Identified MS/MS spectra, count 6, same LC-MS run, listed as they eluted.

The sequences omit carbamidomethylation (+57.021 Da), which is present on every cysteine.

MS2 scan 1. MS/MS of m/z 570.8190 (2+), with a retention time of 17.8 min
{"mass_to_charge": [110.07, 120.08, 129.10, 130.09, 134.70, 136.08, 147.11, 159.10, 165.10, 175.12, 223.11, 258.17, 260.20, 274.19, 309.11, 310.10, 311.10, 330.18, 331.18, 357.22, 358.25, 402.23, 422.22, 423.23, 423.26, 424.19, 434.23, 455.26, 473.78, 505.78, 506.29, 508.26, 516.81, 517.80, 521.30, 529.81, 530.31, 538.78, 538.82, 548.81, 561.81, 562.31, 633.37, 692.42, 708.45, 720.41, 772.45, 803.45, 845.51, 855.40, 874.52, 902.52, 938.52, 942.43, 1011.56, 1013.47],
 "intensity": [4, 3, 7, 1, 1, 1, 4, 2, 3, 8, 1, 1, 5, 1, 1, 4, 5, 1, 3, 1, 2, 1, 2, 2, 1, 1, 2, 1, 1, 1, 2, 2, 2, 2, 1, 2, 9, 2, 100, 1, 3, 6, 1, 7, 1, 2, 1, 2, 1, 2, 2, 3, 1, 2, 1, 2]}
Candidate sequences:
- [Acetyl]-ATHRLVM[Oxidation]VR, 90%
Source protein: Phosphoglycerate mutase 2 (PGAM2, P15259)
Protein's organism: Homo sapiens
Fragment assignments: {"imm. H": 110.07, "y1": 175.12, "y2": 274.19, "y3-CH4SO": 357.22, "b7++": 434.23, "y7-NH3++": 455.26, "y8-NH3++": 505.78, "b4": 508.26, "prec-CH4SO++": 538.82, "prec-H2O++": 561.81, "prec-NH3++": 562.31, "y5": 633.37, "a6": 692.42, "b6": 720.41, "y6-NH3": 772.45, "b7-CH4SO": 803.45, "b8-CH4SO": 902.52}

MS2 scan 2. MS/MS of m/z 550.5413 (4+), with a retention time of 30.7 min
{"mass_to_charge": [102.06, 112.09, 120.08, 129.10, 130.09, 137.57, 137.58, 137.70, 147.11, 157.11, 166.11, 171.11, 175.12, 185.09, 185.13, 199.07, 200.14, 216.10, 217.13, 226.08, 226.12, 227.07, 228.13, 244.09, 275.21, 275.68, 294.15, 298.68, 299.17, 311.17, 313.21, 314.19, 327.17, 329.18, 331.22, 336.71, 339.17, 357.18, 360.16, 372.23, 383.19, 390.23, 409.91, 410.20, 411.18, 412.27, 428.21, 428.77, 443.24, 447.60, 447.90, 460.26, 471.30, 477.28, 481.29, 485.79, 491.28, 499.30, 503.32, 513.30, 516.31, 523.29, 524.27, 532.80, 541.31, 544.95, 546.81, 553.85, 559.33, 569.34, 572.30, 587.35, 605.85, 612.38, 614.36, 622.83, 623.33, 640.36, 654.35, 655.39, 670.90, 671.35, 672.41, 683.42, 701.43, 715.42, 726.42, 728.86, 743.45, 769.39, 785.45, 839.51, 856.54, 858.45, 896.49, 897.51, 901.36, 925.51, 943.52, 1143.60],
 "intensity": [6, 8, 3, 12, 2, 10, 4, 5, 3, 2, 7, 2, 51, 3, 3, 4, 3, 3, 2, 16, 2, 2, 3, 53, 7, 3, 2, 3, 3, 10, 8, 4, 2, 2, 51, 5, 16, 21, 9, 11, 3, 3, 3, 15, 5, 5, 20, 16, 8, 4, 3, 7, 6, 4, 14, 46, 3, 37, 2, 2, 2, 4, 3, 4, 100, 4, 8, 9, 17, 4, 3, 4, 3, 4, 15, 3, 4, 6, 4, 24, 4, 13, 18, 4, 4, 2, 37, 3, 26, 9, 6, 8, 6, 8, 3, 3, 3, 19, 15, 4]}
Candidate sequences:
- RVVGSPFDPTTEQGPQIDKK, 99%
Source protein: Retinal dehydrogenase 2 (ALDH1A2, O94788)
Protein's organism: Homo sapiens
Fragment assignments: {"imm. E": 102.06, "imm. R-NH3": 112.09, "b2-NH3++": 120.08, "y1-H2O": 129.10, "y1-NH3": 130.09, "y1": 147.11, "y2": 275.21, "b6++": 298.68, "y3": 390.23, "b4": 412.27, "y12+++": 447.90, "a5": 471.30, "b5-H2O": 481.29, "b5": 499.30, "y4": 503.32, "y10++": 572.30, "y11++": 622.83, "y12++": 671.35, "y13++": 728.86, "y7": 785.45, "b8": 858.45, "y8-NH3": 896.49, "y10": 1143.60}

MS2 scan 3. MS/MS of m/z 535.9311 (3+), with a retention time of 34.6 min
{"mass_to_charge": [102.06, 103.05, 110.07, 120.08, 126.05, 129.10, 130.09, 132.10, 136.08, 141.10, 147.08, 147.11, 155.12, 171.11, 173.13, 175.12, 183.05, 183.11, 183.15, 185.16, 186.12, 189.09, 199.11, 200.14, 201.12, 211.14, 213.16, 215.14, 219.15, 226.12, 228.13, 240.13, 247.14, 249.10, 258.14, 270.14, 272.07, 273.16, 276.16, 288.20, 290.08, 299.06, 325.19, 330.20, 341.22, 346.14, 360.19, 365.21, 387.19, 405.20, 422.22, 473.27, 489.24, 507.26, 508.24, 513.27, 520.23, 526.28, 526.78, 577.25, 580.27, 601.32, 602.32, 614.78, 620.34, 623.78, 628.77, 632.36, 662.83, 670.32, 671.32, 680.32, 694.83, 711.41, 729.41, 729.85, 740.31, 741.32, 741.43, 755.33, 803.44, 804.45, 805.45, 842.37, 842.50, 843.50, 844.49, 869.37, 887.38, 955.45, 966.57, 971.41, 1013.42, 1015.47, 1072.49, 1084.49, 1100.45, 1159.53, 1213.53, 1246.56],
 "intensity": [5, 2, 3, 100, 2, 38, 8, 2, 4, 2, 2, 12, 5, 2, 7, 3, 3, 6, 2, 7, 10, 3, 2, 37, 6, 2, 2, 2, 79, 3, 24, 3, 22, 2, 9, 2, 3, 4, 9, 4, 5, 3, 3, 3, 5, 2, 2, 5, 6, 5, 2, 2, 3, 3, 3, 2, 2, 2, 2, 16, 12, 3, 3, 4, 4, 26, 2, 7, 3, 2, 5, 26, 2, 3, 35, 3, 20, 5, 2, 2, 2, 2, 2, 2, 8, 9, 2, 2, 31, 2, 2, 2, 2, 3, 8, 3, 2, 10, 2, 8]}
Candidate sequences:
- FVLSSGKFYGDEEK, 99%
Source protein: Calreticulin (CALR, P27797)
Protein's organism: Homo sapiens
Fragment assignments: {"imm. E": 102.06, "imm. F": 120.08, "y1-H2O": 129.10, "y1-NH3": 130.09, "imm. Y": 136.08, "y1": 147.11, "internal LS-CO": 173.13, "internal LS-H2O": 183.11, "internal VL-CO": 185.16, "internal GK": 186.12, "internal LS": 201.12, "internal VL": 213.16, "a2": 219.15, "b2": 247.14, "y2-H2O": 258.14, "internal SGK": 273.16, "y2": 276.16, "internal SSGK": 360.19, "y3-H2O": 387.19, "y3": 405.20, "y8++": 508.24, "y4": 520.23, "y5": 577.25, "y10++": 580.27, "y11-H2O++": 614.78, "y11++": 623.78, "y12-H2O++": 671.32, "y12++": 680.32, "y13++": 729.85, "y6": 740.31, "y7-H2O": 869.37, "y7": 887.38, "y8": 1015.47, "y9": 1072.49, "y10": 1159.53, "y11": 1246.56}
Likely co-fragmented peptide: NIIPPLSSTK, charge 2, m/z 535.32; its peaks: b2 228.13, b3 341.22, y4 422.22, y6 632.36, y7 729.41, y8 842.50

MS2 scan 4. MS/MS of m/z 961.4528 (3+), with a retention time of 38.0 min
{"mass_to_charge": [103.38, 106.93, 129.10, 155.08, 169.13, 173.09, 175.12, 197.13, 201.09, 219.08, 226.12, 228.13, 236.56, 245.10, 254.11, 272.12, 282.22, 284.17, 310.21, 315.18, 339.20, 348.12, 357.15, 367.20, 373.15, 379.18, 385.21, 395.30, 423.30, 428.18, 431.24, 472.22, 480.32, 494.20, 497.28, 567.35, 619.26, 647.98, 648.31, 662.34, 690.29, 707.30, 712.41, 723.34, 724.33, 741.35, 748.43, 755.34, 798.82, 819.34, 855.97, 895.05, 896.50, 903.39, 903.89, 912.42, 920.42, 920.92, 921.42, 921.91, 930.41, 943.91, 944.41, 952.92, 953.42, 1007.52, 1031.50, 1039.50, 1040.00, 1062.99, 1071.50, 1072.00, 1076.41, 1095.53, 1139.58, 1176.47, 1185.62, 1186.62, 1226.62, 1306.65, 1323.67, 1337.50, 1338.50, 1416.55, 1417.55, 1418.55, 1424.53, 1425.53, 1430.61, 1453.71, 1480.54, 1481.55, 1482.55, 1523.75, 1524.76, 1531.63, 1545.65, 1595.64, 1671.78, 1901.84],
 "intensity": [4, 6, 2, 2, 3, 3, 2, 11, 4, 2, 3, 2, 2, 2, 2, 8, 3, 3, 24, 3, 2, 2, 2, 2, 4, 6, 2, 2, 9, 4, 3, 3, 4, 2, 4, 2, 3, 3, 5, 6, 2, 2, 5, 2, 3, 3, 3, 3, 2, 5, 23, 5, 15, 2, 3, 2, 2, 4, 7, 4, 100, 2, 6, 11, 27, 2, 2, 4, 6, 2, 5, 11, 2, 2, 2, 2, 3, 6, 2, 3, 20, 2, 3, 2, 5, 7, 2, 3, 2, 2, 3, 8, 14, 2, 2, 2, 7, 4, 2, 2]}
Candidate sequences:
- EAALNNQPM[Oxidation]QVM[Oxidation]AEPSNEPSPALFHK, 99%
Source protein: Histone-lysine N-methyltransferase SMYD1 (SMYD1, Q8NB12)
Protein's organism: Homo sapiens
Fragment assignments: {"y1-H2O": 129.10, "a2": 173.09, "b2": 201.09, "b3-H2O": 254.11, "b3": 272.12, "y2": 284.17, "b4-H2O": 367.20, "b4": 385.21, "y3": 431.24, "y12++": 662.34, "y6": 712.41, "b7-H2O": 723.34, "b7-NH3": 724.33, "b7": 741.35, "y8": 896.50, "y9-H2O": 1007.52, "y19-CH4SO++": 1039.50, "y19-CH4SO++ iso1": 1040.00, "y19-NH3++": 1062.99, "y19++": 1071.50, "y19++ iso1": 1072.00, "y10": 1139.58, "y11": 1226.62, "y12-NH3": 1306.65, "y12": 1323.67, "y14": 1523.75, "y14 iso1": 1524.76}

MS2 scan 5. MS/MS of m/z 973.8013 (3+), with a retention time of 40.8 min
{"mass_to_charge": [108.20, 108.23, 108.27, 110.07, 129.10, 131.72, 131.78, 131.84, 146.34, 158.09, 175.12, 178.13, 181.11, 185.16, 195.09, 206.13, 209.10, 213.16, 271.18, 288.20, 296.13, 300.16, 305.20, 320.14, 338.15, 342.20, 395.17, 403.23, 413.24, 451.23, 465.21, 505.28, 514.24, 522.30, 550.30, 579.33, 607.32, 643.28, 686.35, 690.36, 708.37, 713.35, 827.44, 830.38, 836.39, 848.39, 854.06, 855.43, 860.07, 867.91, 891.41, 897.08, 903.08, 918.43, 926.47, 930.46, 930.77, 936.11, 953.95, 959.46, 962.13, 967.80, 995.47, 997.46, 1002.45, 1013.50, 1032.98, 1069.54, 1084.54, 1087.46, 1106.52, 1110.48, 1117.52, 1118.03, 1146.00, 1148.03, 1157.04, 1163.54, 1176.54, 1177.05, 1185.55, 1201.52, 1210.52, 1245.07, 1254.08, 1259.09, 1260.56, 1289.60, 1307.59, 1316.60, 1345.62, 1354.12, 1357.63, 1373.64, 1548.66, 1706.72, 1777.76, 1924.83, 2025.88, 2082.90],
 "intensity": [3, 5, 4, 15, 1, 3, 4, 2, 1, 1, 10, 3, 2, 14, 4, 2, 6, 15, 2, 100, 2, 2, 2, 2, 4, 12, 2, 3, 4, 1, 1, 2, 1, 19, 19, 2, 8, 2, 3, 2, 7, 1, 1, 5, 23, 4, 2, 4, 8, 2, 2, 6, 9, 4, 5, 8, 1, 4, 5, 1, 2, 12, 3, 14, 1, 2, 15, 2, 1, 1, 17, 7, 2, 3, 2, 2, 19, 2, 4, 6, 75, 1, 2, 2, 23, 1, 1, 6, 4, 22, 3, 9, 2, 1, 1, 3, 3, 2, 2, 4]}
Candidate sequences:
- LVEAHGTFASATCTVCQRPFPGEDIR, 99%
Source protein: NAD-dependent protein deacetylase sirtuin-3, mitochondrial (SIRT3, Q9NTG7)
Protein's organism: Homo sapiens
Fragment assignments: {"imm. H": 110.07, "y1-NH3": 158.09, "y1": 175.12, "internal AH-CO": 181.11, "a2": 185.16, "internal HG": 195.09, "internal AH": 209.10, "b2": 213.16, "y2-NH3": 271.18, "y2": 288.20, "internal HGT": 296.13, "internal VEA": 300.16, "internal EAH-H2O": 320.14, "internal EAH": 338.15, "b3": 342.20, "internal EAHG": 395.17, "y3": 403.23, "b4": 413.24, "a5": 522.30, "b5": 550.30, "a6": 579.33, "b6": 607.32, "y6": 686.35, "b7-H2O": 690.36, "b7": 708.37, "a8": 827.44, "b8": 855.43, "y23+++": 860.07, "y14++": 867.91, "y24+++": 903.08, "y15++": 918.43, "b9": 926.47, "y8": 930.46, "y25+++": 936.11, "y16++": 953.95, "prec-H2O+++": 967.80, "b18++": 995.47, "y17++": 997.46, "b10": 1013.50, "y18++": 1032.98, "y9-NH3": 1069.54, "b11": 1084.54, "y19++": 1106.52, "b20++": 1117.52, "b20++ iso1": 1118.03, "y20-H2O++": 1148.03, "y20++": 1157.04, "y21-H2O++": 1176.54, "y21-NH3++": 1177.05, "y21++": 1185.55, "y22-H2O++": 1245.07, "y22++": 1254.08, "b23++": 1259.09, "y23++": 1289.60, "b24-H2O++": 1307.59, "b24++": 1316.60, "b13": 1345.62, "y24++": 1354.12, "y11-NH3": 1357.63}

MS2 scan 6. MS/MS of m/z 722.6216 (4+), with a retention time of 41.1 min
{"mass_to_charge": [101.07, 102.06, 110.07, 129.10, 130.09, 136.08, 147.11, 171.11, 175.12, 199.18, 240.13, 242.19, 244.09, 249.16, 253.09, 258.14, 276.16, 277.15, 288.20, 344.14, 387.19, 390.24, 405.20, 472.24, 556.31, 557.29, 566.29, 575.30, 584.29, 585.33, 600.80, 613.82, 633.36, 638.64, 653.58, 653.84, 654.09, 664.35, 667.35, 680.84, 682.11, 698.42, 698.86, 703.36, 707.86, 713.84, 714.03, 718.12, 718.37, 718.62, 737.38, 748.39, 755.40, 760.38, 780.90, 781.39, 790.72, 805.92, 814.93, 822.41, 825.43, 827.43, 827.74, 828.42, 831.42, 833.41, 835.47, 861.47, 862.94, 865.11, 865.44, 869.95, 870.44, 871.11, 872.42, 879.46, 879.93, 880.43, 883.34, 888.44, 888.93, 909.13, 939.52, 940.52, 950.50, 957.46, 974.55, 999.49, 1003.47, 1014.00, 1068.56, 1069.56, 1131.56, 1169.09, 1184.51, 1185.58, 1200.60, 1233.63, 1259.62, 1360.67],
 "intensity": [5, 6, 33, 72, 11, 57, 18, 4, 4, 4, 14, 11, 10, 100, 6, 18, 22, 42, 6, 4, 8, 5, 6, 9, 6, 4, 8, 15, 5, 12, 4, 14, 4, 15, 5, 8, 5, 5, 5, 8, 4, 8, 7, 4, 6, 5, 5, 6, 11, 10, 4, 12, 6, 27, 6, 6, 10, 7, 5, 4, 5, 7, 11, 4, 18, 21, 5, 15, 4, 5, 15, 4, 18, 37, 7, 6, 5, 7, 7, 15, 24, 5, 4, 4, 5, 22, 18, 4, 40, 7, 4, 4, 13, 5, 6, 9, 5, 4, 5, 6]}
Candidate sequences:
- YILKDDILHDTSLTQKDQGQGLEEK, 99%
Source protein: Cardiomyopathy-associated protein 5 (CMYA5, Q8N3K9)
Protein's organism: Homo sapiens
Fragment assignments: {"imm. Q": 101.07, "imm. E": 102.06, "imm. H": 110.07, "y1-H2O": 129.10, "y1-NH3": 130.09, "imm. Y": 136.08, "y1": 147.11, "internal GL": 171.11, "internal LK": 242.19, "internal DQ": 244.09, "a2": 249.16, "internal HD": 253.09, "y2-H2O": 258.14, "y2": 276.16, "b2": 277.15, "internal DDI": 344.14, "y3-H2O": 387.19, "b3": 390.24, "y3": 405.20, "b12+++": 472.24, "b9++": 556.31, "y5-H2O": 557.29, "y10++": 566.29, "y5": 575.30, "b10++": 613.82, "b5": 633.36, "y17+++": 638.64, "y23++++": 653.58, "y23++++ iso1": 653.84, "y23++++ iso2": 654.09, "b11++": 664.35, "b17+++": 667.35, "y12++": 680.84, "b12-H2O++": 698.86, "y6": 703.36, "b12++": 707.86, "y19+++": 714.03, "prec-H2O++++": 718.12, "prec-NH3++++": 718.37, "prec-NH3++++ iso1": 718.62, "y13++": 737.38, "b6": 748.39, "b13-H2O++": 755.40, "y7": 760.38, "y14++": 780.90, "y14++ iso1": 781.39, "y21+++": 790.72, "b14-H2O++": 805.92, "b14++": 814.93, "y15-H2O++": 822.41, "y15++": 831.42, "y22+++": 833.41, "b7": 861.47, "b15-H2O++": 869.95, "y23+++": 871.11, "y16-H2O++": 879.93, "y16-NH3++": 880.43, "y8": 888.44, "y16++": 888.93, "y17++": 957.46, "b8": 974.55, "y9": 1003.47, "y18++": 1014.00, "y10": 1131.56, "b22-NH3++": 1233.63, "y11": 1259.62, "y12": 1360.67}

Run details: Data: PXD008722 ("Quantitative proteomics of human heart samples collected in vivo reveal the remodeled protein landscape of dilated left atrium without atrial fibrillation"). Sampled organism(s): Homo sapiens. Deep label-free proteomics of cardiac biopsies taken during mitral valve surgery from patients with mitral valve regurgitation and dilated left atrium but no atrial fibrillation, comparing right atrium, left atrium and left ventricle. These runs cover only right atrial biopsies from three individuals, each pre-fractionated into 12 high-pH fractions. Sample details: material: right atrium biopsy; clinical group: mitral valve regurgitation; fraction: 12. Proteolysis: trypsin. The spectra come from Q Exactive, and fragmentation was by HCD.